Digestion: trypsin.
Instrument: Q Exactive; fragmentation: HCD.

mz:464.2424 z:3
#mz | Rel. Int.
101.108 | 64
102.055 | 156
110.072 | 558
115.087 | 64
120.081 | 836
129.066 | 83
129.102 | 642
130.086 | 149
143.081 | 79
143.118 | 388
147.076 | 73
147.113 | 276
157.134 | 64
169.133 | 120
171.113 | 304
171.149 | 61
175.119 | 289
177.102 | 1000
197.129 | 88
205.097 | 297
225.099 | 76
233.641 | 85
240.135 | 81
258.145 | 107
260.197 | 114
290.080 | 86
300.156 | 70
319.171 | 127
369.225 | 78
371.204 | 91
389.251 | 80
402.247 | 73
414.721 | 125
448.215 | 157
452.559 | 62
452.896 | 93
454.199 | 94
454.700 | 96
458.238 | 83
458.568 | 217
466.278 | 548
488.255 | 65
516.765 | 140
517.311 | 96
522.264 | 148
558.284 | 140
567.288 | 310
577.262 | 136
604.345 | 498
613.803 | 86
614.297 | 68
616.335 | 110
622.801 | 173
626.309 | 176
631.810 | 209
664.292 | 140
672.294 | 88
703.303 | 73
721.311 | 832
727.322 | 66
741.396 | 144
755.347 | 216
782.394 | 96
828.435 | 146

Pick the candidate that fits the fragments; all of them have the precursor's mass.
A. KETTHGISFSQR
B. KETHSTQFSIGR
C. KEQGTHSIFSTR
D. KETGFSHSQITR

Select D (KETGFSHSQITR).

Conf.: very strong
Interpreted peaks: a1 (101.108), imm E (102.055), imm H (110.072), imm F (120.081), y1 (175.119), b2-18 (240.135), b2 (258.145), y6^2+ (371.204), y3 (389.251), y7^2+ (414.721), precursor-18^3+ (458.238), precursor-17^3+ (458.568), y8^2+ (488.255), y9^2+ (516.765), y4 (517.311), b10^2+ (558.284), y10^2+ (567.288), y5 (604.345), y11-18^2+ (622.801), y11^2+ (631.810), y6 (741.396), y7 (828.435)